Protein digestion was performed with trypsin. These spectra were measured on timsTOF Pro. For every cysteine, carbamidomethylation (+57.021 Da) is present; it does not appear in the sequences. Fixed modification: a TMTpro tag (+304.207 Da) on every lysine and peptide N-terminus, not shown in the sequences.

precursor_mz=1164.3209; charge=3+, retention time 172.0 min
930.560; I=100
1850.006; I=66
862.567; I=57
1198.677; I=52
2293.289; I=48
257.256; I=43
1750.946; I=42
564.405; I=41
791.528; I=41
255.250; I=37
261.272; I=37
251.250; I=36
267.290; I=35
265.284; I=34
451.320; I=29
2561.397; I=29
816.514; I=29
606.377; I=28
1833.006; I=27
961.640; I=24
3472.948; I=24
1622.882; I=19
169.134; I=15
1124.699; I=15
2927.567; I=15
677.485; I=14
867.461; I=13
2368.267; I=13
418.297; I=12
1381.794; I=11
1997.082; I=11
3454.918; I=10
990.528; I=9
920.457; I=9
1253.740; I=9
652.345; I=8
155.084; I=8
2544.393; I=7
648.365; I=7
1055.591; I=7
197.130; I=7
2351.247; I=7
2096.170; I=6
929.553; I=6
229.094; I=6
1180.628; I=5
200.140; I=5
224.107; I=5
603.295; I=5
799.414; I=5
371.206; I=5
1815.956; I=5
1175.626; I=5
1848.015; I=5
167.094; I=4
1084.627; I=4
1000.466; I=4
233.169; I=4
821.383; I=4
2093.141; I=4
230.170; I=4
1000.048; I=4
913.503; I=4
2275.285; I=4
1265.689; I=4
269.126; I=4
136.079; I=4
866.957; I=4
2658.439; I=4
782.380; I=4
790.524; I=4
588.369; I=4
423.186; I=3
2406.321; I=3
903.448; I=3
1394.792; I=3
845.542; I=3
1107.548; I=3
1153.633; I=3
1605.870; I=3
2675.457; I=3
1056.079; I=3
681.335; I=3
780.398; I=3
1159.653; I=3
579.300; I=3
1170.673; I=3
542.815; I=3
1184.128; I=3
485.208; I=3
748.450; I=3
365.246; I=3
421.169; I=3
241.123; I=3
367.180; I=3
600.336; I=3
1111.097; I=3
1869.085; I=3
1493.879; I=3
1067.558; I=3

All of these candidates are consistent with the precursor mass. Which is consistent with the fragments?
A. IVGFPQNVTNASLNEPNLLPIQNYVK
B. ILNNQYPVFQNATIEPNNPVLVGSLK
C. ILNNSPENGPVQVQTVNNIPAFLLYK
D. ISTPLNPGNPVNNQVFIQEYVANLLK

Best fit: D

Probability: 0.99
Identified fragments: {"930.56": "b(6)", "1850.01": "b(15)", "862.57": "y(5)", "1198.68": "b(9)", "2293.29": "y(17)", "1750.95": "b(14)", "564.41": "y(2)", "791.53": "y(4)", "451.32": "y(1)", "2561.40": "y(20)", "816.51": "b(5)", "606.38": "b(3)", "1833.01": "b(15)-NH3", "961.64": "y(6)", "1622.88": "b(13)", "169.13": "PV-CO internal", "1124.70": "y(7)", "2927.57": "b(24)", "677.49": "y(3)", "418.30": "b(1)", "1381.79": "y(9)", "1997.08": "b(16)", "1253.74": "y(8)", "652.35": "PVNNQV internal", "2544.39": "y(20)-NH3", "197.13": "PV internal", "229.09": "NN internal", "1084.63": "b(8)", "2093.14": "b(17)-NH3", "2275.29": "y(17)-H2O", "269.13": "NPG internal", "2658.44": "y(21)-NH3", "588.37": "b(3)-H2O", "1394.79": "b(11)", "845.54": "y(5)-NH3", "1605.87": "b(13)-NH3", "2675.46": "y(21)", "1170.67": "a(9)", "421.17": "QEY internal", "1869.09": "y(13)"}